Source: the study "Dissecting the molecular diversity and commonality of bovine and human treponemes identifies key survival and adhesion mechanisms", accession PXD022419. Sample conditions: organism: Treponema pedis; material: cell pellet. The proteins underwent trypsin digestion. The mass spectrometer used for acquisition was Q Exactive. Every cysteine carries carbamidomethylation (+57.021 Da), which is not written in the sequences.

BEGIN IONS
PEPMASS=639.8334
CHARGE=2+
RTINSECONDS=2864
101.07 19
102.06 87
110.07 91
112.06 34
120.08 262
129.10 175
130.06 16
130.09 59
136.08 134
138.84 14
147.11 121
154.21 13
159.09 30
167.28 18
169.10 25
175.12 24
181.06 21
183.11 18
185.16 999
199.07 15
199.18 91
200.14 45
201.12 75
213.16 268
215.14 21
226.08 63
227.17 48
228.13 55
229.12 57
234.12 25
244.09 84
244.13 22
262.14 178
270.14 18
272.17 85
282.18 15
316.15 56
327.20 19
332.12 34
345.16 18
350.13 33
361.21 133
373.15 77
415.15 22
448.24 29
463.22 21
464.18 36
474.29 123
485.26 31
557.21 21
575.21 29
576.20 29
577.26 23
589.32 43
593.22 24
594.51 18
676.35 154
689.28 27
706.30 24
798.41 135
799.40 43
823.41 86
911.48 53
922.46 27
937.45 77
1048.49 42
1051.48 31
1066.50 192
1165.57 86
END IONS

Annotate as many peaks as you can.
147.11 y1, 262.14 y2, 361.21 y3, 474.29 y4, 589.32 y5, 676.35 y6, 823.41 y7, 937.45 y8, 1066.50 y9, 1165.57 y10, 213.16 b2, 129.10 y1-H2O, 130.09 y1-NH3, 244.13 y2-H2O, 1048.49 y9-H2O, 185.16 a2, 201.12 VE-CO internal, 226.08 EN-H2O internal, 229.12 VE internal, 244.09 EN internal, 316.15 SDL internal, 332.12 FSD-H2O internal, 350.13 FSD internal, 463.22 FSDL internal, 464.18 NFSD internal, 102.06 Imm-E, 120.08 Imm-F

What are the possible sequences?
  IVENFSDLVDK | almost certain

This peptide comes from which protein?
Methyl-accepting chemotaxis protein (TPE_2659, S6A577, Treponema pedis), residues 8 to 18.

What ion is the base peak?
It is a2 at m/z 185.16: the first 2 residues (IV), charge 1+, minus CO.